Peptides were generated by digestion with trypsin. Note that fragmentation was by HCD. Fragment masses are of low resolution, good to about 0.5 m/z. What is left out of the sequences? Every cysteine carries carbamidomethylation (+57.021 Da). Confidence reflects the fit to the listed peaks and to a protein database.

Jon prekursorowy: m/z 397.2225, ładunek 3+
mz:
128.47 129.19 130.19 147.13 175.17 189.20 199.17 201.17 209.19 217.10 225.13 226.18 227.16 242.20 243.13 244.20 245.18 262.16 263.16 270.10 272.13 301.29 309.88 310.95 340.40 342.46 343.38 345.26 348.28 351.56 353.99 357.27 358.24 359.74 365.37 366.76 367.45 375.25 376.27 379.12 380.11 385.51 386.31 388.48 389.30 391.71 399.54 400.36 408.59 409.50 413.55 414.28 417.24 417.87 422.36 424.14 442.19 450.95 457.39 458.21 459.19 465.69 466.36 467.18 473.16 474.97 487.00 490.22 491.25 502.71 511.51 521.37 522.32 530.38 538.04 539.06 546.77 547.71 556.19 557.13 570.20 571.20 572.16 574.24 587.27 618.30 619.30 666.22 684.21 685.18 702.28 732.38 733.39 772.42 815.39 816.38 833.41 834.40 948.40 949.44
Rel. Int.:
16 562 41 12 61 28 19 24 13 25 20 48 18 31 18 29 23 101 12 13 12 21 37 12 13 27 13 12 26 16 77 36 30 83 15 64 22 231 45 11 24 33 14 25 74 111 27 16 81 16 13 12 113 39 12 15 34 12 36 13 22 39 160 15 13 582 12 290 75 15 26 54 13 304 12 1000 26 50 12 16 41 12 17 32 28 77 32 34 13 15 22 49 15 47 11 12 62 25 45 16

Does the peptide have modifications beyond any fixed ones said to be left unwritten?
No, none.

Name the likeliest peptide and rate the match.
IKDTNKDISR
Chance of being right: 99%

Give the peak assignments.
175.17 is y_1, 242.20 is b_2, 262.16 is y_2, 359.74 is y_9+++, 366.76 is y_6++, 375.25 is y_3, 376.27 is y_3 isotope, 417.24 is y_7++, 474.97 is y_8++, 490.22 is y_4, 491.25 is y_4 isotope, 539.06 is y_9++, 618.30 is y_5, 619.30 is y_5 isotope, 732.38 is y_6, 733.39 is y_6 isotope, 833.41 is y_7, 834.40 is y_7 isotope, 948.40 is y_8, 949.44 is y_8 isotope

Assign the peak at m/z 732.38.
The peak at m/z 732.38 belongs to y_6, i.e. the last 6 residues (NKDISR), charge 1+.

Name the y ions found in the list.
y1, y2, y3, y4, y5, y6, y7, y8 and y9.

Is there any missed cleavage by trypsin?
2, C-terminal to K2 and K6.